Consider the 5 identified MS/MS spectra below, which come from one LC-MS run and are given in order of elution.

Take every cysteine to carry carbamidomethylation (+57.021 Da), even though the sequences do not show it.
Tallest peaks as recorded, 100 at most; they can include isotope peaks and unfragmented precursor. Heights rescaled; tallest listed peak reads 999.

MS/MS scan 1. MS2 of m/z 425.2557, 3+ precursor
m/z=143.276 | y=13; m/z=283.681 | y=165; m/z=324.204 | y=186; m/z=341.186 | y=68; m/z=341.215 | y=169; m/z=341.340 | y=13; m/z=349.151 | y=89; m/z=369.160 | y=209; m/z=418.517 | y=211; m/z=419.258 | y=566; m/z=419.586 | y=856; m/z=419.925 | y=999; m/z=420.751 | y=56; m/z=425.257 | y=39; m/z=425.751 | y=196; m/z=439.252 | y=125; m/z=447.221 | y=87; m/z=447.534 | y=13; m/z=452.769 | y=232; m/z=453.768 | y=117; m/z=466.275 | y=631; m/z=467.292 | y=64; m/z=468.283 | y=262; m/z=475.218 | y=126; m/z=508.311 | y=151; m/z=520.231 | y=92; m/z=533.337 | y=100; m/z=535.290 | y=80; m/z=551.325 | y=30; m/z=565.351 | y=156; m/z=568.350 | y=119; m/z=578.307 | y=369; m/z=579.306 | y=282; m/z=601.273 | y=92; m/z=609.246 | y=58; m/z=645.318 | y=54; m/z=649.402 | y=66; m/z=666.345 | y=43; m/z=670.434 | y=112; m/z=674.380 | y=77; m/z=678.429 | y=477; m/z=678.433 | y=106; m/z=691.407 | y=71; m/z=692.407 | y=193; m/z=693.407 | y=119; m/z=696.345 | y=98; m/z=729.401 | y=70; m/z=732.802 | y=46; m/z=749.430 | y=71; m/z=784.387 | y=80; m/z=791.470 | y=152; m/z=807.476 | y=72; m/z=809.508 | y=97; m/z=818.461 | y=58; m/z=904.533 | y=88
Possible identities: {"QLKPELVYKR": "99%"}
Elemental formula: C59H100N16O15
Mass error: -7.9 ppm
Cleavages seen: 5 of 9
Observed mass: 1272.745 Da
Matched peaks:
m/z 466.275: y3
m/z 565.351: y4
m/z 678.429: y5
m/z 807.476: y6
m/z 904.533: y7
m/z 452.769: y7 2+
m/z 467.292: b4
m/z 508.311: y8-NH3 2+
m/z 691.407: b6-H2O
m/z 692.407: b6-NH3
m/z 791.470: b7-NH3
m/z 419.258: parent-H2O 3+
m/z 419.586: parent-NH3 3+
m/z 468.283: internal LKPE
m/z 693.407: b6-NH3 isotope

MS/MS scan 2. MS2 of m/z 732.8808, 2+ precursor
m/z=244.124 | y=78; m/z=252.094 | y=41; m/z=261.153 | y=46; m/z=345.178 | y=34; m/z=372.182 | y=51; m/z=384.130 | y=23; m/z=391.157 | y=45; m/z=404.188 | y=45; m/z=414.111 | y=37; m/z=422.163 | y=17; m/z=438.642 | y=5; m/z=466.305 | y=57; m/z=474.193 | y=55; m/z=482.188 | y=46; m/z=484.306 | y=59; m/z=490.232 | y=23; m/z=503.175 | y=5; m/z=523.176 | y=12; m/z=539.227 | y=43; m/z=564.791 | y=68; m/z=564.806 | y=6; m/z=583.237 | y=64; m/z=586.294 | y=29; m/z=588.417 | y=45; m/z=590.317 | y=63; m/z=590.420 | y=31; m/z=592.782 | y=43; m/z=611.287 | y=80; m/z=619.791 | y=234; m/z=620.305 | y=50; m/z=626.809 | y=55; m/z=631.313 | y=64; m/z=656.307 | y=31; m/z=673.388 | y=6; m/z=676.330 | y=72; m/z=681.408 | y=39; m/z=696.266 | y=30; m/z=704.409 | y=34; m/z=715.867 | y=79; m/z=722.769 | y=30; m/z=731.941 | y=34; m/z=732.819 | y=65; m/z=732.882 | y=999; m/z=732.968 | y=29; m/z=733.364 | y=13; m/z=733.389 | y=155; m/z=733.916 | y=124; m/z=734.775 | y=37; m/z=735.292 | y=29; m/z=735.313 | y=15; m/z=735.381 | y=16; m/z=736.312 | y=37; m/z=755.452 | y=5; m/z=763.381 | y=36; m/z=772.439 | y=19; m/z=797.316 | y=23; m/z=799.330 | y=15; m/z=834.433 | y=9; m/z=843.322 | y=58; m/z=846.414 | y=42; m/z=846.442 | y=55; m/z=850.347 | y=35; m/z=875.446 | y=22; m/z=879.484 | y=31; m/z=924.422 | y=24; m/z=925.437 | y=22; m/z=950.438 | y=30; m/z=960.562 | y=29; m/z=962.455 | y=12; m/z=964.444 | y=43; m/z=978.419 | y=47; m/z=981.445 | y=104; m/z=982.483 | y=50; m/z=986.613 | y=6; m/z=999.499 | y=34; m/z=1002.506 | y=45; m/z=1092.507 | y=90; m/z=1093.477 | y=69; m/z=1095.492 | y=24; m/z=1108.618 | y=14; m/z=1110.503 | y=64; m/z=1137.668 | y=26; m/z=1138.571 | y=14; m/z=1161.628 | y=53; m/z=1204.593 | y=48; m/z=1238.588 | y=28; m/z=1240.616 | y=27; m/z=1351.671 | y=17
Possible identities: {"LLKEGYEELENK": "99%"}
Elemental formula: C65H105N15O23
Mass error: -2.5 ppm
Cleavages seen: 8 of 11
Observed mass: 1463.747 Da
Matched peaks:
m/z 261.153: y2
m/z 924.422: y7
m/z 981.445: y8
m/z 1110.503: y9
m/z 1238.588: y10
m/z 619.791: y10 2+
m/z 1351.671: y11
m/z 676.330: y11 2+
m/z 484.306: b4
m/z 704.409: b6
m/z 962.455: b8
m/z 1204.593: b10
m/z 244.124: y2-NH3
m/z 372.182: y3-H2O
m/z 964.444: y8-NH3
m/z 1093.477: y9-NH3
m/z 611.287: y10-NH3 2+
m/z 466.305: b4-H2O

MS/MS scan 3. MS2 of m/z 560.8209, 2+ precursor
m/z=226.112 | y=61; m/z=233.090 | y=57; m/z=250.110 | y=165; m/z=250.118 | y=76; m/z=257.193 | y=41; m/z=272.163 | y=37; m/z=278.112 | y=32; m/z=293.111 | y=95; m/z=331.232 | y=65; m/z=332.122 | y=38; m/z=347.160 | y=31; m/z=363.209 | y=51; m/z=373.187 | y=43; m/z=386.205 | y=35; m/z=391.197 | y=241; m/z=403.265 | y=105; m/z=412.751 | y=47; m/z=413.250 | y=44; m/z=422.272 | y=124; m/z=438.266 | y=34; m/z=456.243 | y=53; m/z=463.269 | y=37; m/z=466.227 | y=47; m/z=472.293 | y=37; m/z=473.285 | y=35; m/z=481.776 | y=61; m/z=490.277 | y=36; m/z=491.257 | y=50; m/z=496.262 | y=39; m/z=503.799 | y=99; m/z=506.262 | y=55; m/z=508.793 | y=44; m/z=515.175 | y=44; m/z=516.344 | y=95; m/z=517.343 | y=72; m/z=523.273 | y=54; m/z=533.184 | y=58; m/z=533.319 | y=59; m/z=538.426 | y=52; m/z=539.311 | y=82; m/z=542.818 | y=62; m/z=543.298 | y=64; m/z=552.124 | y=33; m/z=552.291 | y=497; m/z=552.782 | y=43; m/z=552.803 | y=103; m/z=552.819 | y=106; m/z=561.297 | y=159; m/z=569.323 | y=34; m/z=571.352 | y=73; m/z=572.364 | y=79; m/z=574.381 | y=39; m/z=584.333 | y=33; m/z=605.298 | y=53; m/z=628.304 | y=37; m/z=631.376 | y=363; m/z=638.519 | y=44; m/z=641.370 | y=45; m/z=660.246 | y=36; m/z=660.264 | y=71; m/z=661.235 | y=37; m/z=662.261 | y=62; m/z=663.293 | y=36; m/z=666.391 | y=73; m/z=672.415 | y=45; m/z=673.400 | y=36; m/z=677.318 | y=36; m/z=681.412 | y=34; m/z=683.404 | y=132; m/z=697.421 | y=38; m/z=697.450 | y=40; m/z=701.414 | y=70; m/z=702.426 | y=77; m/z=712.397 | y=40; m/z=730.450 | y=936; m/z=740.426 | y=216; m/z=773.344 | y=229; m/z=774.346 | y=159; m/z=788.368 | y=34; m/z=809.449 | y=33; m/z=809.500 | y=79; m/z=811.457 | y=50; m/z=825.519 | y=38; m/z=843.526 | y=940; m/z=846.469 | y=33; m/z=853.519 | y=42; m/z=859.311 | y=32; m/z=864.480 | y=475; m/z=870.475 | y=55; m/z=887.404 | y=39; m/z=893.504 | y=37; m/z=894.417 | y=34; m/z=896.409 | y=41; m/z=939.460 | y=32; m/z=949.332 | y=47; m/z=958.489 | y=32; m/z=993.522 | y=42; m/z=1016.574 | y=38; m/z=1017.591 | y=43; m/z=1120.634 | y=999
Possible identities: {"NYLVDLQKK": "99%"}
Elemental formula: C51H85N13O15
Mass error: -1.4 ppm
Cleavages seen: 6 of 8
Observed mass: 1119.627 Da
Matched peaks:
m/z 403.265: y3
m/z 516.344: y4
m/z 631.376: y5
m/z 730.450: y6
m/z 843.526: y7
m/z 422.272: y7 2+
m/z 503.799: y8 2+
m/z 278.112: b2
m/z 391.197: b3
m/z 605.298: b5
m/z 825.519: y7-H2O
m/z 373.187: b3-H2O
m/z 250.118: a2
m/z 363.209: a3
m/z 1120.634: parent
m/z 456.243: internal VDLQ
Likely also present: QEYEQLIAK/2 at m/z 561.29, with y3 331.232, y6 701.414, y7 864.480, y8 993.522

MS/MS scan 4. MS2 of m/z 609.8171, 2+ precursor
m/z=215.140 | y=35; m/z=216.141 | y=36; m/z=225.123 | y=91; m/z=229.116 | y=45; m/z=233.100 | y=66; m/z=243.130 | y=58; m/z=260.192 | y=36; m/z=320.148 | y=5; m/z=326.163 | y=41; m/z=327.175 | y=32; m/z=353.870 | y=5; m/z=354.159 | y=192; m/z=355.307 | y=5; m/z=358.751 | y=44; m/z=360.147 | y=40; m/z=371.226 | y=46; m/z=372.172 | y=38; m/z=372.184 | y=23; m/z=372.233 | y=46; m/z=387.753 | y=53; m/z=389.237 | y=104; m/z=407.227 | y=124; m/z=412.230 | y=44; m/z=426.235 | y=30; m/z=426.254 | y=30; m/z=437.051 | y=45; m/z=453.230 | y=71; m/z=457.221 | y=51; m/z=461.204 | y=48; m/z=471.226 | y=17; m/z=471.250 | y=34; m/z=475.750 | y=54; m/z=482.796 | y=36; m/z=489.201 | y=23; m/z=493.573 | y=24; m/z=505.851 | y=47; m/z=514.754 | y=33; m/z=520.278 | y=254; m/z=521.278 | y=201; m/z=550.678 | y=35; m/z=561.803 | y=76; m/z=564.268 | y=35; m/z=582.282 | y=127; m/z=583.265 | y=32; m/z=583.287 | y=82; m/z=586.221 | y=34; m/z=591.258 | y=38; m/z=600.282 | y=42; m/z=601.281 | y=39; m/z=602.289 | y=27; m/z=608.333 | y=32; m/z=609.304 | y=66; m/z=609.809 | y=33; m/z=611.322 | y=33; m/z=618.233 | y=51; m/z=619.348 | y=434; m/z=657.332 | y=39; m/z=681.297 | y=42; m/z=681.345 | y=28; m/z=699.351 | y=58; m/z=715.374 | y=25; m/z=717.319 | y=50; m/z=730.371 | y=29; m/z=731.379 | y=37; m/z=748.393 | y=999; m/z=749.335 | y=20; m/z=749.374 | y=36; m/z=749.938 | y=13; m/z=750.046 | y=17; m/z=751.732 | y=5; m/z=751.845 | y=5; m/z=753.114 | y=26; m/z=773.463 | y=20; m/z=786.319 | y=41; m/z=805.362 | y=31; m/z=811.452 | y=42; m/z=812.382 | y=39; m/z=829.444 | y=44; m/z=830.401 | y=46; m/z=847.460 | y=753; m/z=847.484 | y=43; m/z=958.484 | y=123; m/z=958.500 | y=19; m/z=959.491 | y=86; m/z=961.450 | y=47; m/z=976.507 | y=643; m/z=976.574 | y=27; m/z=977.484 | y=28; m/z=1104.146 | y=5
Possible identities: {"ELEVEVMELK": "99%"}
Elemental formula: C53H91N11O19S
Mass error: -1.4 ppm
Cleavages seen: 7 of 9
Observed mass: 1217.620 Da
Matched peaks:
m/z 260.192: y2
m/z 389.237: y3
m/z 520.278: y4
m/z 619.348: y5
m/z 748.393: y6
m/z 847.460: y7
m/z 976.507: y8
m/z 243.130: b2
m/z 372.172: b3
m/z 471.250: b4
m/z 600.282: b5
m/z 699.351: b6
m/z 830.401: b7
m/z 371.226: y3-H2O
m/z 730.371: y6-H2O
m/z 731.379: y6-NH3
m/z 829.444: y7-H2O
m/z 958.484: y8-H2O
m/z 225.123: b2-H2O
m/z 354.159: b3-H2O
m/z 453.230: b4-H2O
m/z 582.282: b5-H2O
m/z 681.345: b6-H2O
m/z 812.382: b7-H2O
m/z 215.140: a2
m/z 229.116: internal EV
m/z 489.201: internal EVME
m/z 583.287: b5-H2O isotope
m/z 959.491: y8-H2O isotope

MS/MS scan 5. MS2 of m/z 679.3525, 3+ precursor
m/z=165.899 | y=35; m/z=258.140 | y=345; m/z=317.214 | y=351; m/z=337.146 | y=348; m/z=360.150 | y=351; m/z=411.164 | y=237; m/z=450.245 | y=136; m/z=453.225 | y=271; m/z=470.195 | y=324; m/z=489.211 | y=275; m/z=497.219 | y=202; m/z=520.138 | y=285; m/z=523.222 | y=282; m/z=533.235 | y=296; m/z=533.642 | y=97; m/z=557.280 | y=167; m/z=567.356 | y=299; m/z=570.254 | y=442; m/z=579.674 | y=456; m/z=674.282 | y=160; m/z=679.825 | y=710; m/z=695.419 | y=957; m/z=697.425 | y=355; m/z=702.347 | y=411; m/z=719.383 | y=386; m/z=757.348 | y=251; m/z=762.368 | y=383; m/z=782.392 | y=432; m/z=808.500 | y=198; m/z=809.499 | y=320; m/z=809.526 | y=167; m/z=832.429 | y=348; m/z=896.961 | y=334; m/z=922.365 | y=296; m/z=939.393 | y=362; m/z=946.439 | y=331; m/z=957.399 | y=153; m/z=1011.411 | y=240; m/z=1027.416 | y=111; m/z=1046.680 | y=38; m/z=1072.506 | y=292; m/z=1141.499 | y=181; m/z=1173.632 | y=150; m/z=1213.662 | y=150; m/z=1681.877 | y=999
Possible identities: {"EPQPFDQDSIAIGALHAVK": "90%"}
Elemental formula: C91H142N24O29
Mass error: -0.9 ppm
Cleavages seen: 7 of 18
Observed mass: 2035.036 Da
Matched peaks:
m/z 317.214: y3
m/z 567.356: y5
m/z 695.419: y7
m/z 808.500: y8
m/z 719.383: y14 2+
m/z 1681.877: y16
m/z 957.399: b8
m/z 832.429: y16-H2O 2+
m/z 896.961: y17-NH3 2+
m/z 337.146: b3-H2O
m/z 939.393: b8-H2O
m/z 360.150: internal PFD

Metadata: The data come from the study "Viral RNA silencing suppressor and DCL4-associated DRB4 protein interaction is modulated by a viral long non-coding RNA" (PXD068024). The sample was sourced from Nicotiana benthamiana. Conditions of this sample: material: leaf; treatment: TurboID-EYFP-p14 (bait); extract: streptavidin enrichment of biotinylated proteins; dose: 200 µM biotin; time: 40 h post-infiltration plus 6 h biotin; method: timsTOF Pro 2, DDA. The peptides result from digestion with trypsin.